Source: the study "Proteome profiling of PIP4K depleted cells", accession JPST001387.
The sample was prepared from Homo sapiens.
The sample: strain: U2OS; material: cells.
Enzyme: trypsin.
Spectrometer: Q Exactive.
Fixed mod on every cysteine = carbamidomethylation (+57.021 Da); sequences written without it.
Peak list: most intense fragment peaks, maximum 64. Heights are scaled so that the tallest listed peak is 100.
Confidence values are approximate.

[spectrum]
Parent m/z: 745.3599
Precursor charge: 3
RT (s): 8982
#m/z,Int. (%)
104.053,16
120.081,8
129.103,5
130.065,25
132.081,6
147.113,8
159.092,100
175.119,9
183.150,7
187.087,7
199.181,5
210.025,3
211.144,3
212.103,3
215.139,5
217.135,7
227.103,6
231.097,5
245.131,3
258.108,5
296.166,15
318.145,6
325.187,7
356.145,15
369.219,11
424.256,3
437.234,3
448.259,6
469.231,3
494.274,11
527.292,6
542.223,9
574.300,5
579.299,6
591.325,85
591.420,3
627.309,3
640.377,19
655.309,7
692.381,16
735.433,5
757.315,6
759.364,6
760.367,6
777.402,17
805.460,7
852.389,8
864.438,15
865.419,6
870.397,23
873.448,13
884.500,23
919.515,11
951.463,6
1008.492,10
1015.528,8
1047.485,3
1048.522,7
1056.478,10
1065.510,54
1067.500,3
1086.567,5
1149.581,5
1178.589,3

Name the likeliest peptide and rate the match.
LPEEWSQWLGGSSWPGYVR (99%)

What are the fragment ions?
159.092: immonium W, 175.119: y1, 183.150: a2, 211.144: b2, 227.103: internal PE, 296.166: y5(2+), 318.145: internal PGY, 356.145: internal PEE, 469.231: b4, 494.274: y4, 542.223: internal PEEW, 574.300: y5-17, 591.325: y5, 655.309: b5, 757.315: internal PEEWSQ, 777.402: y6, 852.389: b7-18, 864.438: y7, 870.397: b7, 951.463: y8, 1008.492: y9, 1056.478: b8, 1065.510: y10, 1178.589: y11